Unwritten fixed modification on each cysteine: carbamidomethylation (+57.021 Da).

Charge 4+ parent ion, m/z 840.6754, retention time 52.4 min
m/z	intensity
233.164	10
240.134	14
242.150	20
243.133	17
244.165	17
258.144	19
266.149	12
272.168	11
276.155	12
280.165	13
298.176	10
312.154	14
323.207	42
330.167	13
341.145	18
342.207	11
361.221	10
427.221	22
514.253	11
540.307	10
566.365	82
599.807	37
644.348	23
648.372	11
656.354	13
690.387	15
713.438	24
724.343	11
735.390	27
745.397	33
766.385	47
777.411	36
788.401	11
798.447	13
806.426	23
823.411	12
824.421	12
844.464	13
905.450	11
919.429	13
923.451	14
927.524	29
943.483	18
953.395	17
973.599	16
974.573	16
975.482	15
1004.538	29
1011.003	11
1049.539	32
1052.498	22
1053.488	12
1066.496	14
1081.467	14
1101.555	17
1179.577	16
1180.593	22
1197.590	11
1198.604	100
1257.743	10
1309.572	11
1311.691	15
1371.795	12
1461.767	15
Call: LLASEDWHNIQLDSPSLELPGTHASGTTLEK [good]
Modifications: none
Chemical formula: C147H231N39O51
Error: +1.3 ppm
Matched intensity: 37%
Cleavages seen: 10 of 30
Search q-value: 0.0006
From protein: La ribonucleoprotein domain family member 6 S homeolog isoform X1 (larp6.S, A0A1L8GT37)
Location: 122-152
Measured neutral mass: 3358.672 Da
Ion assignments: [(1198.604, "y12"), (599.807, "y12++"), (777.411, "y15++"), (735.390, "y7"), (806.426, "y8"), (427.221, "int. PSLE"), (1180.593, "y12-H2O"), (258.144, "y2-H2O"), (943.483, "y9"), (1101.555, "y11"), (1179.577, "b10"), (1311.691, "y13"), (1066.496, "b9"), (312.154, "int. SLE-H2O"), (330.167, "int. SLE"), (280.165, "int. PSL-H2O"), (656.354, "y13++"), (276.155, "y2"), (514.253, "y10-NH3++"), (298.176, "int. PSL"), (540.307, "int. PSLEL")]

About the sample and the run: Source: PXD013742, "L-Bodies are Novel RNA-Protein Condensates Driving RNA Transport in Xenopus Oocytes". Organism(s): Xenopus laevis. The sample: material: oocyte lysate, cross-linked, size-exclusion void-volume fractions; time: stage II oocyte. Digested with trypsin. Instrument: Q Exactive.